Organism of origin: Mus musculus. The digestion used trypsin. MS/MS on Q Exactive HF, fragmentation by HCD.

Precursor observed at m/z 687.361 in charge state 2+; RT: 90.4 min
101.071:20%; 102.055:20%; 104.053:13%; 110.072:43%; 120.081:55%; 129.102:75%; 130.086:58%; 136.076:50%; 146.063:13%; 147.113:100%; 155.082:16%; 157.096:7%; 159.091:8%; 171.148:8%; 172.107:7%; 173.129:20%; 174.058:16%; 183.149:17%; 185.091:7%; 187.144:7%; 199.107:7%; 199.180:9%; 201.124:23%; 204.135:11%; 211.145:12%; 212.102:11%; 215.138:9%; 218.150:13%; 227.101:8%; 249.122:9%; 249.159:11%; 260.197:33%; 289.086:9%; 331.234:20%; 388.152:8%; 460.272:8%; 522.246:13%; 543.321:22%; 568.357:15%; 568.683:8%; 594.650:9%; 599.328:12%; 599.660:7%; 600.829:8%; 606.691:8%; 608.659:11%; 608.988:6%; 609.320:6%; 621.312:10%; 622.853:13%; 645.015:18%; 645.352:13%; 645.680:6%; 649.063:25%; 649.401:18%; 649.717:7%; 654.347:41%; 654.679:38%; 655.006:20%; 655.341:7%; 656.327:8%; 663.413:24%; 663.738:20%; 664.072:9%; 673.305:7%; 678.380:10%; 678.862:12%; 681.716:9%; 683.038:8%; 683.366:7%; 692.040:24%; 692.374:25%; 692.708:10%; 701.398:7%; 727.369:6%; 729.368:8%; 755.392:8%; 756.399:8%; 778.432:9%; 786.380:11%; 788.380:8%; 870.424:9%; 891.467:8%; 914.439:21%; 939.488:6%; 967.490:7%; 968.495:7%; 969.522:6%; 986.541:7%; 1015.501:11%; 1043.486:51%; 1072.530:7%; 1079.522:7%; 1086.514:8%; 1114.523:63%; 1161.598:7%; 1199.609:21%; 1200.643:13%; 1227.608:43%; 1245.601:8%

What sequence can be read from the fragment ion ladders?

The 2+ precursor at m/z 687.361 corresponds to a neutral mass of 1372.707 Da.

y series from the C-terminal end, starting value H2O + H+ (19.018):
y1 147.113: +128.095 = K
y2 260.197: +113.084 = L/I
y3 331.234: +71.037 = A
y4 460.272: +129.038 = E
End of the y ladder to MH+: 913.44 = an unresolved gap

Reading the b ions from the N-terminus, with a proton (1.007) as the start:
b1 174.058: +173.051 = M with the terminal +42.01
b2 289.086: +115.028 = D
b3 388.152: +99.066 = V
b5 673.305: +285.153 = a gap that fits E + R, or V + W (order open)
b6 786.380: +113.075 = L/I
b7 914.439: +128.059 = Q
b8 1043.486: +129.047 = E
b9 1114.523: +71.037 = A
b10 1227.608: +113.085 = L/I
MH+ minus water minus the last b ion: 128.10 = K

These steps get as far as (+42.01)-MDV[gap 285.153]LQEALK, leaving the gaps open. I and L are not distinguished.

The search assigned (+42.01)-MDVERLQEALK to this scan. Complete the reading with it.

ER weighs 285.144, for the gap of 285.153.
Calculated mass 1372.702 Da; observed 1372.707 Da.

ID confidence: very high, 99%
Peak identities: 101.07: Q immonium | 102.06: E immonium | 104.05: M immonium | 129.10: y1-H2O | 130.09: y1-NH3 | 146.06: a1 | 147.11: y1 | 174.06: b1 | 260.20: y2 | 289.09: b2 | 331.23: y3 | 388.15: b3 | 460.27: y4 | 522.25: b8²⁺ | 543.32: y9²⁺ | 600.83: y10²⁺ | 673.31: b5 | 786.38: b6 | 914.44: b7 | 1043.49: b8 | 1114.52: b9 | 1199.61: a10 | 1227.61: b10